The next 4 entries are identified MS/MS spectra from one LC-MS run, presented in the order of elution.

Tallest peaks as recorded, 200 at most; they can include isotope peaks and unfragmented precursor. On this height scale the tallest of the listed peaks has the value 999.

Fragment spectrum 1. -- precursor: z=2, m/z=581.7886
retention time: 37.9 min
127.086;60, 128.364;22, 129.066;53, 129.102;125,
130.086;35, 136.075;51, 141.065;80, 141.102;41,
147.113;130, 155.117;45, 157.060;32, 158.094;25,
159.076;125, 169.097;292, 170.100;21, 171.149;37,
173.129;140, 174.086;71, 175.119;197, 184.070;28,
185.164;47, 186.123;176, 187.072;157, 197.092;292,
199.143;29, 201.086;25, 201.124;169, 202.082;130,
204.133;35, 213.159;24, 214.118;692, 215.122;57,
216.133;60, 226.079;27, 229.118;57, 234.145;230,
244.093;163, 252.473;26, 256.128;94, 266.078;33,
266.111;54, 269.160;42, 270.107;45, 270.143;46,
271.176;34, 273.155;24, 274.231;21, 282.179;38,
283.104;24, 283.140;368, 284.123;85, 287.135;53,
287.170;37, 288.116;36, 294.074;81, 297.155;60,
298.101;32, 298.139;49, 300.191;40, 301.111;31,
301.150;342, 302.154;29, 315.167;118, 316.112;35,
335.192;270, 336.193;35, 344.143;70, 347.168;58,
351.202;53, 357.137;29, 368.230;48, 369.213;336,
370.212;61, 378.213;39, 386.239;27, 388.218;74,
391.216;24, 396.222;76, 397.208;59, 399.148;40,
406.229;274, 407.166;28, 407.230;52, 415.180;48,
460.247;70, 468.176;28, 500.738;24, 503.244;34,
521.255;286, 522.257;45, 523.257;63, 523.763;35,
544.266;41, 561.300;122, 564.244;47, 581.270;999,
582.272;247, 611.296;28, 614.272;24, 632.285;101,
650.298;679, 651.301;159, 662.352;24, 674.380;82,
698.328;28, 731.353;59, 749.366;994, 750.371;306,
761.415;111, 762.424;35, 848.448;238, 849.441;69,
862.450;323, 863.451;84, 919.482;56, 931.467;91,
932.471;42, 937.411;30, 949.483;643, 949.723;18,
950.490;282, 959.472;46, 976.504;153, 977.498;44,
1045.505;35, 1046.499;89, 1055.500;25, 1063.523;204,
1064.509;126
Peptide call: GEGASSLTLGDR
Match probability: 90%
Also possible: nothing close
Fragment assignments: 175.119 y1, 347.168 y3, 460.247 y4, 561.300 y5, 674.380 y6, 761.415 y7, 848.448 y8, 919.482 y9, 976.504 y10, 187.072 b2, 244.093 b3, 158.094 y1-NH3, 544.266 y5-NH3, 959.472 y10-NH3, 226.079 b3-H2O, 159.076 a2, 762.424 y7 13C

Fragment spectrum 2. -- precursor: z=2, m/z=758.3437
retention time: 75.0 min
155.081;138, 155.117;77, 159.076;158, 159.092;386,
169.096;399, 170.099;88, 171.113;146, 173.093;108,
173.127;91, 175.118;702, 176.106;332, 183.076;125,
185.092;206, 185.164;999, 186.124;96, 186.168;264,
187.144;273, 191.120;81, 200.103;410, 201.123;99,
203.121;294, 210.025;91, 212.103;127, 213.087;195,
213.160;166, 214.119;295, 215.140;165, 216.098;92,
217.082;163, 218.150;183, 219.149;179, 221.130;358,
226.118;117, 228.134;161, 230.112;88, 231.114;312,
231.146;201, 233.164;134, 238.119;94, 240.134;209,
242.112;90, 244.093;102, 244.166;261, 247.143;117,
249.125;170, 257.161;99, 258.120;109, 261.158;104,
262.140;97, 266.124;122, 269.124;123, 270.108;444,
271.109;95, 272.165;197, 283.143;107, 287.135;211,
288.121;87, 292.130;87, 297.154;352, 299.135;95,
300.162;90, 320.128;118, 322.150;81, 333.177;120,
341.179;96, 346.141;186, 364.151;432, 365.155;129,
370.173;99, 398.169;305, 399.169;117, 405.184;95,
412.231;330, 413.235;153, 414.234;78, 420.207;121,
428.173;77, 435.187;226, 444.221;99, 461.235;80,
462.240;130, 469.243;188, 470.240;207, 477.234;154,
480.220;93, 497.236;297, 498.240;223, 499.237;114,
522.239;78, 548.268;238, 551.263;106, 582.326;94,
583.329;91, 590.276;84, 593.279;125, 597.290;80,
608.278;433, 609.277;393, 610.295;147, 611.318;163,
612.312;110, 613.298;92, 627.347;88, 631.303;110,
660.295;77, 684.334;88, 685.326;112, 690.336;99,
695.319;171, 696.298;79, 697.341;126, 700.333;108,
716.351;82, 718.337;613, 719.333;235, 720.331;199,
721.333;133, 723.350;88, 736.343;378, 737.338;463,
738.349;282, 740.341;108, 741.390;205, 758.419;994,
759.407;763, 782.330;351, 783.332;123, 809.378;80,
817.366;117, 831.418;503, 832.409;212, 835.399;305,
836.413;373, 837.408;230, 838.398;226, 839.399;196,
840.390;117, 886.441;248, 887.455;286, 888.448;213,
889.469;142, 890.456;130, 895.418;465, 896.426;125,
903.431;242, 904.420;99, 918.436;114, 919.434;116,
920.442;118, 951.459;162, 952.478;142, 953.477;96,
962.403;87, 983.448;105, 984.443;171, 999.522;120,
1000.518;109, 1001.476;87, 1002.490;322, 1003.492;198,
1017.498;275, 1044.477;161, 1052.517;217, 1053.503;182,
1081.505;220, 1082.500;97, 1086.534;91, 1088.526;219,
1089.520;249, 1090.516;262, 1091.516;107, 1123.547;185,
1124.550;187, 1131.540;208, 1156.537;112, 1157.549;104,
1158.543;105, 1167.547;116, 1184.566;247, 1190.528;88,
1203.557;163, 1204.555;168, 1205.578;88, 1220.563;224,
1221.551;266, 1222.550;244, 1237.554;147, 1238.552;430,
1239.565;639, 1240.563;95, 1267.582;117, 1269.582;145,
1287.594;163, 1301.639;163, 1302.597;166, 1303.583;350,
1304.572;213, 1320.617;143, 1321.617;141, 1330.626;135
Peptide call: FTDAWLSM[+15.9949]AGSADK
Match probability: 90%
Also possible: nothing close
Fragment assignments: 262.140 y2, 333.177 y3, 420.207 y4, 477.234 y5, 548.268 y6, 782.330 y8, 895.418 y9, 1081.505 y10, 1267.582 y12, 249.125 b2, 364.151 b3, 435.187 b4, 631.303 y7-CH4SO, 718.337 y8-CH4SO, 831.418 y9-CH4SO, 1017.498 y10-CH4SO, 231.114 b2-H2O, 346.141 b3-H2O, 716.351 b6-H2O, 904.420 b8-CH4SO, 221.130 a2, 159.092 imm W, 365.155 b3 13C, 783.332 y8 13C, 896.426 y9 13C, 1082.500 y10 13C

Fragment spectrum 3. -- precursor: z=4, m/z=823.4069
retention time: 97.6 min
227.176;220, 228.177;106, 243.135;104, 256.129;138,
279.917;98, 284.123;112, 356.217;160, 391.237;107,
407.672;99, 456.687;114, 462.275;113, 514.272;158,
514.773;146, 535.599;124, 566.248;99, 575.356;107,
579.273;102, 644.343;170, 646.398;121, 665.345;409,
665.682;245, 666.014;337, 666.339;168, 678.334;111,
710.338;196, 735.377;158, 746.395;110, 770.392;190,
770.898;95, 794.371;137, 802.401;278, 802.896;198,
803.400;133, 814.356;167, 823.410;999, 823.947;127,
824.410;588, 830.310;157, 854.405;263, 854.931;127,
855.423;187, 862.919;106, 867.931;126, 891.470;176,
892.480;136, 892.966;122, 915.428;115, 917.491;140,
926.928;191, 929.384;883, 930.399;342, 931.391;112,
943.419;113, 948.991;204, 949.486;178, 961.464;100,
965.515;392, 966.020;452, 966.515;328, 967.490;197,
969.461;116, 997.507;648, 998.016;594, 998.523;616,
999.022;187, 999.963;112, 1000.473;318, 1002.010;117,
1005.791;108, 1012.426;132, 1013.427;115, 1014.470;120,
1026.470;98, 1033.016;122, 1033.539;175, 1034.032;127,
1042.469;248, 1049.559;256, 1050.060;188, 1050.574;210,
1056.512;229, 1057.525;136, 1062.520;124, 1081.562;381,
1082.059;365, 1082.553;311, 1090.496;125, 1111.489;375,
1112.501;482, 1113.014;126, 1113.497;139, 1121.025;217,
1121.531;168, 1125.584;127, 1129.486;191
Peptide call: VPGETNTDDLSPAPDATTRPDIPM[+15.9949]HALAMLK
Match probability: 90%
Also possible: nothing close
Fragment assignments: 391.237 y3, 462.275 y4, 575.356 y5, 646.398 y6, 514.272 y9²⁺, 891.470 y16²⁺, 948.991 y17²⁺, 997.507 y18²⁺, 665.345 y18³⁺, 1033.016 y19²⁺, 1081.562 y20²⁺, 814.356 b8, 929.384 b9, 1042.469 b10, 1129.486 b11, 746.395 y13-NH3²⁺, 965.515 y18-CH4SO²⁺, 1049.559 y20-CH4SO²⁺, 1111.489 b11-H2O, 1014.470 a10, 823.410 p⁴⁺, 256.129 int. SPA, 284.123 int. PGE, 514.773 y9²⁺ 13C, 665.682 y18³⁺ 13C, 666.014 y18³⁺ 13C2, 949.486 y17²⁺ 13C, 966.020 y18-CH4SO²⁺ 13C, 966.515 y18-CH4SO²⁺ 13C2, 998.016 y18²⁺ 13C, 998.523 y18²⁺ 13C2, 999.022 y18²⁺ 13C3, 1050.060 y20-CH4SO²⁺ 13C, 1082.059 y20²⁺ 13C, 1082.553 y20²⁺ 13C2, 1112.501 b11-H2O 13C, 1113.497 b11-H2O 13C2

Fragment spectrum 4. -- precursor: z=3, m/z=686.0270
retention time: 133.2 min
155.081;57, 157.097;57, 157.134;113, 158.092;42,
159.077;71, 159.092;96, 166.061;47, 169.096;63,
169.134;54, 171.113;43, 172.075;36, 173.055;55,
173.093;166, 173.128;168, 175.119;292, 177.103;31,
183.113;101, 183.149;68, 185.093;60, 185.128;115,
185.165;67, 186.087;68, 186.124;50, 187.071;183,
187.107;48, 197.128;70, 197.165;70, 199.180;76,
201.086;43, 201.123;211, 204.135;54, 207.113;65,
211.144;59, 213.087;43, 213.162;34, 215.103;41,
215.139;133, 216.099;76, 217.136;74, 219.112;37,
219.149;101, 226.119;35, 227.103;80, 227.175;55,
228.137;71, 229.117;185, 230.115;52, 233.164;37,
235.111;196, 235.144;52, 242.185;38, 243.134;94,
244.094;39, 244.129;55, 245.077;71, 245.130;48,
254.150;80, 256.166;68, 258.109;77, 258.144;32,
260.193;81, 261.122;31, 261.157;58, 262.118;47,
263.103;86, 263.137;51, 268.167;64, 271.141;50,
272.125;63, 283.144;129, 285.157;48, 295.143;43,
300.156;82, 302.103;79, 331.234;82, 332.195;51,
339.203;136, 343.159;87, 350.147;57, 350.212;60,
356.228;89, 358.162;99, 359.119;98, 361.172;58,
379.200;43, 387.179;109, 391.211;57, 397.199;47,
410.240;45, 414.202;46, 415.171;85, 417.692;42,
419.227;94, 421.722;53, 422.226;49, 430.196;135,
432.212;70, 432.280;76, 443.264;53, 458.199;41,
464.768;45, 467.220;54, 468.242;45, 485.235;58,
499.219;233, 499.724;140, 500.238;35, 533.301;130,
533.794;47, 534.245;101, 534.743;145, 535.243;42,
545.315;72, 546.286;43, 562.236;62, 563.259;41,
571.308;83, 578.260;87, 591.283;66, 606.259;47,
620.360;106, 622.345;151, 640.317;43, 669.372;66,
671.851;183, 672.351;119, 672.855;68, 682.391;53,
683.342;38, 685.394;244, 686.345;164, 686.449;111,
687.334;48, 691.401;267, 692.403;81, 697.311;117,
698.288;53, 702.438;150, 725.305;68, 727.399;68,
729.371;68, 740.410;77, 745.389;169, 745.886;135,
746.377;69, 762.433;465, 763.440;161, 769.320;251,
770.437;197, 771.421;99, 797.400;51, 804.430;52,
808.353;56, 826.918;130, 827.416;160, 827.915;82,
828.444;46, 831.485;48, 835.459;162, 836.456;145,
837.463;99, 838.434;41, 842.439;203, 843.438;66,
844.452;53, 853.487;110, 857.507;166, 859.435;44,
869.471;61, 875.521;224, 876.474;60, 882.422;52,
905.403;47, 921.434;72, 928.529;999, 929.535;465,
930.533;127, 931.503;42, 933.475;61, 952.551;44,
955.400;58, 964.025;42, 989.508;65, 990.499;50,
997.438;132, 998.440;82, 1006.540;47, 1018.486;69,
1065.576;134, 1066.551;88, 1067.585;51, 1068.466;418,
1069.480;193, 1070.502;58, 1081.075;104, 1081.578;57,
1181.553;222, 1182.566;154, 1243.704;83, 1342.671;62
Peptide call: YPHGDAGALDALLAASTTALK
Match probability: 99%
Also possible: nothing close
Fragment assignments: 260.193 y2, 331.234 y3, 432.280 y4, 620.360 y6, 691.401 y7, 762.433 y8, 875.521 y9, 261.122 b2, 698.288 b7, 769.320 b8, 882.422 b9, 997.438 b10, 499.219 b10²⁺, 1068.466 b11, 534.743 b11²⁺, 1181.553 b12, 591.283 b12²⁺, 683.342 b14²⁺, 242.185 y2-H2O, 857.507 y9-H2O, 230.115 int. AAS, 244.094 int. GDA, 256.166 int. LAA, 300.156 int. ALD, 361.172 int. ASTT, 499.724 b10²⁺ 13C, 535.243 b11²⁺ 13C, 692.403 y7 13C, 763.440 y8 13C, 998.440 b10 13C, 1182.566 b12 13C

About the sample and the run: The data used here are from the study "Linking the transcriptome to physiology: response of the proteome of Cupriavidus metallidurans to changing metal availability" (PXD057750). The sample under study is from Cupriavidus metallidurans CH34. Experimental condition: medium: Tris-buffered mineral salt medium with sodium gluconate. Proteolysis: trypsin. Instrument: Orbitrap Exploris 480, HCD.